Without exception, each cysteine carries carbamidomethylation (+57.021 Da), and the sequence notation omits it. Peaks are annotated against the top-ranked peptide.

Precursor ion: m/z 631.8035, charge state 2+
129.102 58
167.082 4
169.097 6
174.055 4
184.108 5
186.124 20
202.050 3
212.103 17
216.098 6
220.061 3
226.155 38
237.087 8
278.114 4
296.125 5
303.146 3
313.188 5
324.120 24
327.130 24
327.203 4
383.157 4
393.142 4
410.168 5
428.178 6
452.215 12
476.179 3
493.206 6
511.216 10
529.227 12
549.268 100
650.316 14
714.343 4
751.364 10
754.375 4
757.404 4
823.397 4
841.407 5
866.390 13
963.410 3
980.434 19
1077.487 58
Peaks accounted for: y1 +W[Dioxidation] (237.087) | y2 +S (324.120) | y3 +K (452.215) | y4 +P (549.268) | y5 +T (650.316) | y6 +T (751.364) | y7 +D (866.390) | y8 +N (980.434) | y9 +P (1077.487) | b2 +GK (186.124) | b7 (714.343) | y8-NH3 (963.410) | b2-NH3 (169.097) | PN-CO internal (184.108) | PN internal (212.103) | KP internal (226.155) | PKS internal (313.188) | PND internal (327.130) | TPK internal (327.203) | PNDT internal (428.178) | PNDTT internal (529.227)
Candidates, best first:
* GKPNDTTPKSW[Dioxidation]	90%
Molecular formula: C54H83N15O20; Theoretical neutral mass: 1261.5939 Da; Precursor mass error: -1.1 ppm; Measured neutral mass: 1261.592 Da; Order not fixed by the main ion series: G1-K2

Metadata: The sample was taken from Caenorhabditis elegans. The sample: strain: syp-4::ha(ie29); gfp::cosa-1(meIs8); genotype: HA-tagged SYP-4, GFP-tagged COSA-1; material: meiotic nuclei from germline; time: young adult (48 hours after L1); medium: peptone-enriched nematode growth medium with E. coli OP50; treatment: bait: anti-HA antibody (SYP-4::HA); extract: anti-HA immunoprecipitation, in-gel digestion. Enzyme: chymotrypsin.